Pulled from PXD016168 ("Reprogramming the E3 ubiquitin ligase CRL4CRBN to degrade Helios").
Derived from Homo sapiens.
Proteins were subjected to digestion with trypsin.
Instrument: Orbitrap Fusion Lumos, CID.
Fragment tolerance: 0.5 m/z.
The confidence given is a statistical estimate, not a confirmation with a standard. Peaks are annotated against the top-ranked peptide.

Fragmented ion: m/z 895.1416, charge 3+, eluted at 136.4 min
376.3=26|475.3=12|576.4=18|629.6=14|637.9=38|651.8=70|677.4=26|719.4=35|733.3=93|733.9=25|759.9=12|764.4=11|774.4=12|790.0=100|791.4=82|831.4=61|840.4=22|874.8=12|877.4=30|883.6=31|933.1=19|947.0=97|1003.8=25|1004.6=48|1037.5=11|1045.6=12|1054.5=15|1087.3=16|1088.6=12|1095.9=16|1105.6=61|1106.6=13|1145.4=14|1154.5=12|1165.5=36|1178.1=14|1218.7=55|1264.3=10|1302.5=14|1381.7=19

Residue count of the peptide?
18 residues in total.

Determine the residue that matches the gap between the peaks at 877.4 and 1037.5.
The difference is 160.1, which corresponds to cysteine (C) with carbamidomethylation, residue mass 160.0.

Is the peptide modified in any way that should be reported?
Yes, the peptide is modified: a TMT 6/10/11-plex tag on the N-terminus, carbamidomethylation on C3, carbamidomethylation on C6 and a TMT 6/10/11-plex tag on K18.

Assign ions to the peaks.
376.3 = y_1 +K(+229.16), 475.3 = y_2 +V, 576.4 = y_3 +T, 677.4 = y_4 +T, 791.4 = y_5 +N, 1004.6 = y_7 +NV, 1105.6 = y_8 +T, 1218.7 = y_9 +L, 1381.7 = y_10 +Y, 759.9 = y_11++ +H, 1178.1 = y_17++, 764.4 = b_4, 877.4 = b_5 +I, 1037.5 = b_6 +C(+57.02), 1165.5 = b_7 +Q, 1302.5 = b_8 +H, 651.8 = b_8++, 733.3 = b_9++ +Y, 790.0 = b_10++ +L, 840.4 = b_11++ +T, 947.0 = b_13++ +NV, 1003.8 = b_14++ +N, 1054.5 = b_15++ +T, 1154.5 = b_17++ +TV, 774.4 = y_5-NH3, 1088.6 = y_8-NH3, 831.4 = b_11-H2O++, 1045.6 = b_15-H2O++, 1106.6 = y_8 isotope

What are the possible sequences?
(+229.16)-VFC(+57.02)QIC(+57.02)QHYLTNVNTTVK(+229.16) - 0.99